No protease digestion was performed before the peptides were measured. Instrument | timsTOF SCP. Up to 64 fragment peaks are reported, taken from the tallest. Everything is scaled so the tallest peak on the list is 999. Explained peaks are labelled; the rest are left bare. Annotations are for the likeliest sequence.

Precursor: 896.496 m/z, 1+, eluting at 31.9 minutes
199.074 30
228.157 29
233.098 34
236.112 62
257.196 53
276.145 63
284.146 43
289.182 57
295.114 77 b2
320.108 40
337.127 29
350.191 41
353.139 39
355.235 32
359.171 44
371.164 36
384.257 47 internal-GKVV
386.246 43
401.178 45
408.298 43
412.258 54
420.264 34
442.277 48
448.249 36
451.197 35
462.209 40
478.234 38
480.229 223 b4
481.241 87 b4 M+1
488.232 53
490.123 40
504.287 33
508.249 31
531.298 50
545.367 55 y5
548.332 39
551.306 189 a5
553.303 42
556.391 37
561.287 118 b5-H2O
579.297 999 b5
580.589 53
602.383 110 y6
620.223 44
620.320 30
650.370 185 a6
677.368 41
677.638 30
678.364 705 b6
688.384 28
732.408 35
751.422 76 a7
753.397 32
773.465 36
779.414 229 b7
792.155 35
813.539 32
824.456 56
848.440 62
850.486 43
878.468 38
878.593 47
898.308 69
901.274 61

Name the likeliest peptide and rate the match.
MYGKVVTV
Match probability: 0.99
Lower-ranked matches: none found

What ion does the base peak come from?
Peak m/z 579.297 -> b5: the first 5 residues (MYGKV), charge 1+.

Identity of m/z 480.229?
The peak at m/z 480.229 is the ion b4, which here means the first 4 residues (MYGK), charge 1+.